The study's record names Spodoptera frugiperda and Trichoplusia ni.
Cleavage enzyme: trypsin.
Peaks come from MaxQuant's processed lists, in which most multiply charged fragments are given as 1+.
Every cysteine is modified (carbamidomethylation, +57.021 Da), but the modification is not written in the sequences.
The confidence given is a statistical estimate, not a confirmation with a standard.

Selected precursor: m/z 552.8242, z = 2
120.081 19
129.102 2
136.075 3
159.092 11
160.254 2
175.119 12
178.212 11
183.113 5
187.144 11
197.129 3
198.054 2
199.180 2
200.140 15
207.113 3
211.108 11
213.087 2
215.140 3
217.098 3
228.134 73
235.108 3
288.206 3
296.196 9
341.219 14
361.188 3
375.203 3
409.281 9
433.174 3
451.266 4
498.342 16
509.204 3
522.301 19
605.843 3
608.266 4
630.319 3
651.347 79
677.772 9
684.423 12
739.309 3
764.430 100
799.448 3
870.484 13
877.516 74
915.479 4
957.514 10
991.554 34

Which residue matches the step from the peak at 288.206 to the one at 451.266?
It works out to 163.060, which fits tyrosine (Y) (residue mass 163.063).

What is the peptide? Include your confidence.
* INIIEAYLR 0.99

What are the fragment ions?
136.08 Imm-Y
175.12 y1
200.14 a2
207.11 AY-CO internal
211.11 b2-NH3
228.13 b2
235.11 AY internal
288.21 y2
341.22 b3
451.27 y3
522.30 y4
651.35 y5
764.43 y6
877.52 y7
991.55 y8

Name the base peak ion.
It is y6 at m/z 764.430: the last 6 residues (IEAYLR), charge 1+.

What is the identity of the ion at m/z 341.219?
m/z: 341.219 | Ion: b3 | Description: the first 3 residues (INI), charge 1+